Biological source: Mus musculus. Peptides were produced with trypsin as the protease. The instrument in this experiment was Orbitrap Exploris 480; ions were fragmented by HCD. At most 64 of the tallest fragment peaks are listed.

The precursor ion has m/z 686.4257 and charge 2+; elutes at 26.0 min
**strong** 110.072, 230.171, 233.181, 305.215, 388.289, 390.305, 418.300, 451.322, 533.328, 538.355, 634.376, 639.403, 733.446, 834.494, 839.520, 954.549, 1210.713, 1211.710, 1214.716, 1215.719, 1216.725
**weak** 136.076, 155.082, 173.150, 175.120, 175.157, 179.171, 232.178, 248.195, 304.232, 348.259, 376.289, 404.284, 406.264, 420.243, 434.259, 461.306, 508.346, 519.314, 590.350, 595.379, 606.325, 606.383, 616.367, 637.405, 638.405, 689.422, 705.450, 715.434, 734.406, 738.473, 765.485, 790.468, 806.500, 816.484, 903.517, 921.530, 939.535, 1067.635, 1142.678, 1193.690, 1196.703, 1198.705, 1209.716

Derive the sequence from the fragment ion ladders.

Taking the precursor at m/z 686.4257 with its charge of 2+, we get a neutral mass of 1370.837 Da.

The y ladder begins at 19.018 (water plus a proton) and is read from the C-terminus:
y1 451.322: +432.304 = K(+304.21)
y2 538.355: +87.033 = S
y3 639.403: +101.048 = T
y4 738.473: +99.070 = V
y5 839.520: +101.047 = T
y6 954.549: +115.029 = D
Going from the last y ion to the whole peptide (MH+): 417.30 = L/I with the terminal +304.21

Beginning at a proton (1.007), read the b ions from the N-terminus:
b1 418.300: +417.293 = L/I with the terminal +304.21
b2 533.328: +115.028 = D
b3 634.376: +101.048 = T
b4 733.446: +99.070 = V
b5 834.494: +101.048 = T
b6 921.530: +87.036 = S
What remains between the final b ion and the whole peptide (MH+, less water)? 432.30 = K(+304.21)

Spectrum assigned to (tmtpro)-LDTVTSK(tmtpro) (calc. 1370.827 Da). Telling L from I takes more than these masses.

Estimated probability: 99%
Labelled peaks: 305.215 (cleaved tag) | 390.305 (a1) | 418.300 (b1) | 451.322 (y1) | 533.328 (b2) | 538.355 (y2) | 606.383 (a3) | 616.367 (b3-H2O) | 634.376 (b3) | 639.403 (y3) | 705.450 (a4) | 715.434 (b4-H2O) | 733.446 (b4) | 738.473 (y4) | 806.500 (a5) | 816.484 (b5-H2O) | 834.494 (b5) | 839.520 (y5) | 903.517 (b6-H2O) | 921.530 (b6) | 954.549 (y6)